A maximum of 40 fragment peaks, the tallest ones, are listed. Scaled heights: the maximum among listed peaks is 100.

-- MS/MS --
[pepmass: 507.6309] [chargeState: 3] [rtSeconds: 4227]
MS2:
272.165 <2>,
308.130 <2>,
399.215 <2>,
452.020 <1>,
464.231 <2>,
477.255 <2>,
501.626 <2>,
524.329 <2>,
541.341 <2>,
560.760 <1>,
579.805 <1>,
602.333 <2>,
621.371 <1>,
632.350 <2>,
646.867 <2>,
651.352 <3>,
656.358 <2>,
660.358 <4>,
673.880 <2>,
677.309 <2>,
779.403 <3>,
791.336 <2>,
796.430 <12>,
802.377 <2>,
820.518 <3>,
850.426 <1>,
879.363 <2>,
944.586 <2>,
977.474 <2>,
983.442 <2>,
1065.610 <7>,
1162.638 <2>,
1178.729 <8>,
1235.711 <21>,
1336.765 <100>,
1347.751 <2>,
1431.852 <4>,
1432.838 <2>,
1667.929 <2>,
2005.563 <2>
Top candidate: AITGILRPPLEQGR, fairly confident, 90%
Mods: none | Formula: C67H117N21O19 | Monoisotopic mass: 1519.8835 Da | Mass error: -8.3 ppm | From protein: Periplakin (PPL, O60437) | Location: 524-537 | Order taken from the database: A1-I2, G4-I5, L6-R7, L10-G13
Identified fragments: y12 (1336.765), y11 (1235.711), y7 (796.430), y9 (1065.610), y13-H2O (1431.852), y7-NH3 (779.403), p-H2O+++ (501.626), b13++ (673.880), y13-NH3 (1432.838), y5 (602.333)

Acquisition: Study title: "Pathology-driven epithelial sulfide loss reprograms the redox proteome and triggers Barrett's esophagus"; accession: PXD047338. Organism(s): Homo sapiens. The digesting enzyme was trypsin. Mass spectrometer used: timsTOF Pro 2.